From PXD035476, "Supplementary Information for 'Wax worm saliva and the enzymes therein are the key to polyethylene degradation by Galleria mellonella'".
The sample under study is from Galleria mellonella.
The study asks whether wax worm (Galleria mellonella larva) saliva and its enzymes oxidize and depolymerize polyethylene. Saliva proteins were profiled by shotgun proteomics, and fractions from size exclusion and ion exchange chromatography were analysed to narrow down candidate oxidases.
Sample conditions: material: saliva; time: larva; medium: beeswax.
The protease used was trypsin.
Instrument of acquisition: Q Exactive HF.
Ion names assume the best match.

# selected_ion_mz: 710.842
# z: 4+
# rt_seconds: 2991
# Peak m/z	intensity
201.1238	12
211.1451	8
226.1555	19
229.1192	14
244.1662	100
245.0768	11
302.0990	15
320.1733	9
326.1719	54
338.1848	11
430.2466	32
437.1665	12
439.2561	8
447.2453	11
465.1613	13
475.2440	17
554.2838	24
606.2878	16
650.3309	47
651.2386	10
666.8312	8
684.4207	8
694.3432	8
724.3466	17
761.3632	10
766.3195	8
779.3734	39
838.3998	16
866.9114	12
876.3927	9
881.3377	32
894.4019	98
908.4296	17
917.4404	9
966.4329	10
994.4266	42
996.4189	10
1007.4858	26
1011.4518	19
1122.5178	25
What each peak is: [(201.1238, "b2"), (211.1451, "internal PL"), (226.1555, "y2-H2O"), (229.1192, "b4-H2O++"), (244.1662, "y2"), (245.0768, "internal DE"), (302.0990, "internal DEG"), (320.1733, "b3-H2O"), (326.1719, "internal PLD"), (338.1848, "b3"), (430.2466, "y3"), (439.2561, "internal PLDL"), (447.2453, "a4"), (465.1613, "internal DEGY"), (475.2440, "b4"), (554.2838, "internal PLDLD"), (606.2878, "b5"), (650.3309, "y5"), (666.8312, "b11++"), (724.3466, "b12++"), (761.3632, "y6-H2O"), (766.3195, "b6"), (779.3734, "y6"), (838.3998, "b14++"), (866.9114, "b15++"), (876.3927, "y7-H2O"), (881.3377, "b7"), (894.4019, "y7"), (908.4296, "b16-H2O++"), (917.4404, "b16++"), (966.4329, "a8"), (994.4266, "b8"), (1007.4858, "y8"), (1122.5178, "b9")]
Proposed peptide: LSHHMC[Carbamidomethyl]DLKPLDLDGTLDEGYWPK
Probability correct: 0.99
Chemical formula: C126H190N32O39S2 | Calculated monoisotopic mass: 2839.3309 Da | Bonds covered: 18 of 23 | Protein match: Basic juvenile hormone-suppressible protein 1 (LOC113509921, A0A6J1WF64) | Species: Galleria mellonella | Neutral mass: 2839.339 Da | Order taken from the database: L1-S2, P10-L11, L13-D14, G20-Y21, P23-K24